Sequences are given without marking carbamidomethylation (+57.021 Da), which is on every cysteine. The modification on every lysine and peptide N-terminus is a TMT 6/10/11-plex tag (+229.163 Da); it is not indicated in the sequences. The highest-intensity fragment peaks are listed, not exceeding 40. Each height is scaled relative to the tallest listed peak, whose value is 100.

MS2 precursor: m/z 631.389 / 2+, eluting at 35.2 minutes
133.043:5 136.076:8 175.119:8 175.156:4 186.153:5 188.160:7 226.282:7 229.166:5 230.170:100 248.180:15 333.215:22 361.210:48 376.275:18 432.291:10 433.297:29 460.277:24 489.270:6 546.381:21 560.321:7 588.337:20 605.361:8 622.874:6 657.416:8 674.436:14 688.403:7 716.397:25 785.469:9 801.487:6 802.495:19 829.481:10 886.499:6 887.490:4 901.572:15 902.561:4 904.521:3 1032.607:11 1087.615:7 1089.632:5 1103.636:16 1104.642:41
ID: MVQQLGK 99%
Calculated mass: 1260.7630 Da | Share of listed intensity explained: 69% | Bond coverage: 6 of 6 | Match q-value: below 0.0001 | Protein: ATP-binding cassette sub-family C member 4 (ABCC4, O15439) | Organism: Homo sapiens | Measured neutral mass: 1260.763 Da
Peaks accounted for: tag ion 230.170; b1 361.210; y2 433.297; b4 716.397; b2 460.277; a1 333.215; y3 546.381; b3 588.337; y5 802.495; y1 376.275; y6 901.572; y4 674.436; b5 829.481; y5-17 785.469; y4-17 657.416; a4 688.403; p-17^2 622.874; b6 886.499; a5 801.487

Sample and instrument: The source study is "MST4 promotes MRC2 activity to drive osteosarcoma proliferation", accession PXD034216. Material from Homo sapiens was analysed. Digestion protease: trypsin. MS instrument: Orbitrap Fusion | fragmentation: HCD.